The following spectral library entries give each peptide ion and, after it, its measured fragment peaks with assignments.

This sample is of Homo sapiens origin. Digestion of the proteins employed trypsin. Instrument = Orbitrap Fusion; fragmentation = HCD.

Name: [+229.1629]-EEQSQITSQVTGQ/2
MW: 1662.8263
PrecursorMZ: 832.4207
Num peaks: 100
147.076 75 y1
159.076 11 internal TG
170.045 12
171.076 12 internal TS-H2O
173.129 4 internal VT-CO
173.148 3
181.061 5
183.113 7 internal VT-H2O
187.071 28 y2-NH3
188.104 4 internal QS-CO
189.086 10 internal TS
198.087 9 internal QS-H2O
200.139 6 internal QV-CO
201.122 10 internal VT
204.097 48 y2
204.120 4
215.139 12 internal IT
216.097 36 internal QS
226.262 14
228.134 6 internal QV
230.170 43 whole tag
248.180 4
284.162 3
287.134 5 y3-H2O
299.135 6 internal TSQ-H2O
305.145 23 y3
305.186 4
308.661 12
311.172 4
312.157 4
315.167 5 internal SQV
317.145 9 internal TSQ
327.130 8
331.218 4 a1
338.179 4
343.171 14
349.244 15
351.684 14
352.178 10
359.212 11 b1
360.689 5
377.237 31
386.207 4 y4-H2O
386.268 5
398.690 3
399.188 3
404.212 6 y4
407.199 17
412.213 3
416.207 13
460.261 6 a2
472.747 8
488.254 27 b2
505.273 4
505.752 3
514.260 10 y5-H2O
523.271 28
548.781 4
557.780 7
586.387 3
588.320 9 a3
605.358 3
616.313 48 b3
631.373 5
671.474 6
672.481 7
675.351 7
683.459 5
684.472 5
685.338 12 b4-H2O
686.330 4
699.477 11
700.484 11
701.478 4
702.354 5
703.354 100
720.376 14
785.396 5
801.391 3
803.401 21
803.535 17
804.519 26
813.392 21 b5-H2O
830.405 8
916.493 14 a6
943.494 3
944.488 73 b6
1001.527 12
1017.538 5 a7
1027.520 9 b7-H2O
1045.539 27 b7
1070.544 5
1114.551 16 b8-H2O
1132.568 16 b8
1149.598 13
1215.586 3
1232.623 7 a9
1242.593 11
1260.628 20 b9
1359.681 3 b10
Probability correct: 99%

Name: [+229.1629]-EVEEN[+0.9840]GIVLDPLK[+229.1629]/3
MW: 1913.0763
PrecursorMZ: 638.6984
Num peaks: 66
120.081 1
136.075 2
136.145 1
136.596 1
143.118 2
145.060 3
173.150 2
183.112 1
183.149 9 internal PL-CO
185.093 2 internal DP-CO
185.164 9 internal IV-CO
186.401 1
191.066 1
198.092 1
201.123 2 internal VE-CO
211.144 1 internal PL
213.087 3 internal DP
213.159 4 internal IV
226.257 6
226.289 3
229.118 3 internal VE
230.169 18 whole tag
248.182 1
293.709 24 y3^2
328.186 3 internal VLD
331.217 2 a1
333.706 2
351.224 2 y4^2
359.210 10 b1
375.271 2
376.274 47 y1
430.284 4 a2
431.298 2
458.280 12 b2
489.358 28 y2
499.344 3
543.314 2
559.330 2 a3
568.397 2 y3-H2O
585.410 3
586.410 100 y3
587.318 14 b3
610.355 2
683.419 1 y4-H2O
688.367 4 a4
701.436 19 y4
716.363 24 b4
734.378 4
814.524 7 y5
831.393 19 b5
860.415 8 a6
870.404 4 b6-H2O
887.406 3
888.413 79 b6
889.196 2
905.461 1
913.570 2
955.495 2
973.503 16 a7
983.486 3 b7-H2O
1000.496 2
1001.496 43 b7
1072.577 2
1100.562 10 b8
1102.562 2
1328.678 2 b10
Probability correct: 99%

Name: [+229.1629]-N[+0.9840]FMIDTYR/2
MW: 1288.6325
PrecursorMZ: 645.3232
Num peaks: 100
120.080 19 F immonium
124.087 8
136.075 37 Y immonium
158.092 14 y1-NH3
159.092 4
171.092 5
173.150 6
175.119 49 y1
175.156 7
186.153 6
188.159 14
189.087 3
206.093 4
226.254 6
226.287 5
229.118 3 internal ID
229.166 3
230.170 100 whole tag
237.121 10 internal TY-CO
248.180 56
251.120 4 internal FM-CO
265.118 4 internal TY
273.212 24
279.116 4 internal FM
313.245 3
315.259 5
321.154 12 y2-NH3
338.182 6 y2
343.253 10
344.199 4
345.196 69 b1
359.209 4
360.161 3 internal MID
376.275 32
377.232 3
377.284 3
393.235 3
395.203 6
400.791 4
421.219 3 y3-H2O
422.206 3 y3-NH3
433.295 5
439.229 40 y3
442.247 4
447.315 4
454.722 4
458.289 5
461.294 4
470.755 4
473.323 7
481.781 3
487.306 4
489.358 4
490.318 4
492.264 13 b2
505.324 4
507.229 3 internal FMID
531.312 6
537.232 3 y4-NH3
554.259 5 y4
573.334 3
574.319 4
586.340 4
587.336 3
595.307 3 a3
605.837 3
613.862 8
617.379 5
622.318 3
623.301 22 b3
667.342 3 y5
673.402 3
676.843 3
690.839 3
708.398 5 a4
732.411 5
733.403 3
736.388 7 b4
784.437 3
798.395 4
801.446 4
851.417 25 b5
887.519 3
888.488 3
889.491 3
889.971 3
901.430 4
934.451 4 b6-H2O
945.446 43 y7
952.452 6 b6
1014.476 3
1043.486 3
1060.481 5
1061.501 3
1115.524 4 b7
1116.492 3
1131.569 6
1132.501 11
1133.512 12
1134.499 9
Probability correct: 99%

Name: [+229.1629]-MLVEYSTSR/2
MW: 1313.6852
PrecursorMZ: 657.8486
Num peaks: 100
136.075 98 Y immonium
141.101 4
158.092 10 y1-NH3
169.097 4
173.149 4
175.118 27 y1
175.155 4
176.159 5
186.152 3
188.159 9
195.087 4
226.281 4
229.116 3
230.169 100 whole tag
243.664 3
244.158 4
245.123 8 y2-NH3
248.180 45
262.150 4 y2
284.123 11
313.242 4
333.214 10 a1
345.196 18
355.159 4
359.208 4
361.209 21 b1
376.275 36
383.208 5
402.215 6
415.285 8
421.223 9
421.556 5
442.249 11
446.302 3 a2
449.585 3
456.246 14
472.304 4
473.324 9
474.291 16 b2
480.218 3
487.307 8
491.783 21
497.259 8
497.593 5
504.333 13
505.779 24
516.289 3
530.310 4
544.315 6
545.367 3 a3
556.370 4
560.310 11
561.354 40
573.360 18 b3
574.299 12
574.811 7
602.817 7
613.290 14 y5
617.339 6
629.400 3
630.354 5
631.331 13
635.834 3
648.841 5 parent-H2O^2
673.873 3
674.397 5
693.708 3
698.402 14
702.404 28 b4
702.707 4
703.038 3
724.419 20
742.329 6 y6
745.387 9
769.434 3
797.091 3
797.410 7
813.435 5
837.461 3
841.400 9 y7
846.423 3
865.466 9 b5
883.485 7
900.459 7
911.483 9
934.479 4 b6-H2O
952.501 5 b6
954.487 13 y8
982.556 5
1010.551 9
1015.486 4
1085.525 8
1116.544 3
1139.544 4
1140.542 6
1141.560 4
1142.540 3
1156.560 10
1157.563 29
1242.607 5
Probability correct: 99%

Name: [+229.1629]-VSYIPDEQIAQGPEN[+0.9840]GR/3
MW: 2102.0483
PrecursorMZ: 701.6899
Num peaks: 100
120.081 2
136.075 3 Y immonium
147.076 2
155.081 3 internal GP
157.133 1 internal IA-CO
158.092 5 y1-NH3
159.091 2
167.081 1
175.119 14 y1
183.076 2
185.091 7 internal PD-CO
185.128 2 internal IA
196.143 2
197.128 2
199.108 2 internal PE-CO
200.102 4 internal AQ
212.104 1
213.086 32 internal PD
214.153 3
215.113 3 y2-NH3
226.271 7
227.102 3 internal PE
230.170 15 whole tag
232.140 79 y2
240.097 7 internal EQ-H2O
245.076 3 internal DE
248.180 5
257.124 2 internal AQG
258.110 4 internal EQ
278.128 2 y5-H2O^2
284.125 2 internal GPE
287.134 4 y5^2
301.160 7
301.242 3 a1
312.129 2
314.132 4
317.193 2
329.158 6 y3-H2O
329.237 10 b1
330.139 5 y3-NH3
341.145 4
342.128 25 internal PDE
347.166 21 y3
359.155 13
359.208 1
370.668 2 y7-H2O^2
373.136 4 internal DEQ
376.275 3
398.257 3 b2-H2O
416.270 18 b2
452.173 4
463.305 2
470.187 21 internal PDEQ
476.209 2 y4
497.329 1
509.201 2
549.320 1
551.338 13 a3
556.238 2 y5-NH3
561.317 6 b3-H2O
573.259 11 y5
578.335 4
579.332 60 b3
583.266 1
613.250 4 y6-NH3
630.281 33 y6
660.340 2
664.422 15 a4
665.416 6
665.884 2
666.379 2
671.380 2
691.410 3
692.416 100 b4
740.325 3 y7-H2O
741.318 11 y7-NH3
758.340 10 y7
794.336 4
811.366 1 y8-H2O
812.350 2 y8-NH3
829.378 30 y8
844.468 4
846.415 2
904.495 18 b6
942.461 10 y9
959.498 3
1005.544 2 a7
1033.537 17 b7
1050.567 2
1053.506 2
1070.524 2 y10
1088.539 1
1133.591 3
1161.597 12 b8
1246.635 2
1247.598 4
1248.622 2
1249.627 3
1250.605 2
1314.581 1 y12
Probability correct: 99%

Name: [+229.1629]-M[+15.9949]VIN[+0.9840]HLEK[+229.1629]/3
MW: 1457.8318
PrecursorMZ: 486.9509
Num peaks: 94
120.081 7
136.076 8
138.066 2
156.077 28
164.081 4
173.149 3
175.118 4
185.811 2
188.159 4
192.644 3
202.178 2
207.087 7
208.071 9
213.395 2
215.140 3
223.155 8
224.642 2
225.097 29
226.270 19
230.170 59 whole tag
235.083 5
236.066 4
248.180 11
251.151 6
253.092 7
273.209 2
281.187 5
285.212 4
313.208 11
343.253 2
349.199 2
358.266 18 y1-H2O
359.211 3
365.720 2
366.173 2
366.223 29
369.231 2 y4-H2O^2
375.228 26
375.281 3
376.275 67 y1
377.205 15 b1
378.236 18 y4^2
380.220 9
384.281 6
389.226 37
398.220 10
407.226 14
412.214 2 b5-H2O^2
412.275 23 b2-CH4SO
418.232 4
421.225 16 b5^2
426.741 4 y5-H2O^2
430.286 3
435.748 4 y5^2
447.763 3
448.280 3 a2
454.246 2
458.284 8
459.296 4
459.615 9
460.278 3
461.262 4
465.618 6 parent-CH4SO^3
473.325 6
476.270 21 b2
490.314 3
493.803 3
497.365 4
504.321 2
505.317 100 y2
507.314 2
523.311 4
525.360 17 b3-CH4SO
542.385 4
543.370 5
559.331 2
589.359 13 b3
594.380 9
598.324 2
600.392 3 y3-H2O
603.843 3
617.397 3
618.400 91 y3
628.381 2
636.338 3
639.377 3
640.384 72 b4-CH4SO
658.370 3
704.383 20 b4
755.457 5 y4
759.428 9
777.444 8 b5-CH4SO
841.452 2 b5
870.483 6 y5
Probability correct: 99%